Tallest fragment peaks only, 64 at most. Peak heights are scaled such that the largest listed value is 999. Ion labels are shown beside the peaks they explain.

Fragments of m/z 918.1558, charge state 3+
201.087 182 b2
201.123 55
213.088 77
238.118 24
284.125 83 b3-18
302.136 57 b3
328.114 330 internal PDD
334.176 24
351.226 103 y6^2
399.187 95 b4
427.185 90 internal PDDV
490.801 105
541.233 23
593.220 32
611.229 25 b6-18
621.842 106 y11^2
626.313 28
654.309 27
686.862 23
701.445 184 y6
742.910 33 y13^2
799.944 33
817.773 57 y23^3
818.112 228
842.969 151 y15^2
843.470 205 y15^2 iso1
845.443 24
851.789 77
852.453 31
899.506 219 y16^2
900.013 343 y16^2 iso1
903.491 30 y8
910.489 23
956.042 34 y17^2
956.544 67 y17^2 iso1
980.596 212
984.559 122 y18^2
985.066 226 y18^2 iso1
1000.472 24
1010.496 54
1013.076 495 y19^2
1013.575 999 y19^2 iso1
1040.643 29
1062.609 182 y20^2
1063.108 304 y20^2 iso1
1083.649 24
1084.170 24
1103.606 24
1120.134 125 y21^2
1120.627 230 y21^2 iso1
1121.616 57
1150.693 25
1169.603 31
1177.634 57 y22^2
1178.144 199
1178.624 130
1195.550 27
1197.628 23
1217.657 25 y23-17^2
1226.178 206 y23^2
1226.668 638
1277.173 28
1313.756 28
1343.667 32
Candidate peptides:
1) EATPDDVGGILSLIEPLESDGTLVRR | very high
Modifications: none
Molecular formula: C118H198N32O43
Mass error: +6.0 ppm
Stretches of unproven order: E1-A2, S12-L13, I14-E15, P16-E18, S19-D20, G21-R26

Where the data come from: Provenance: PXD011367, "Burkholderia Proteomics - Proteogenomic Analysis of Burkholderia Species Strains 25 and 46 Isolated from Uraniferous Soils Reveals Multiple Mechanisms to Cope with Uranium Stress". Biological source: Burkholderia sp. H5.7(2011). The peptides result from digestion with trypsin. The mass spectrometer was Q Exactive.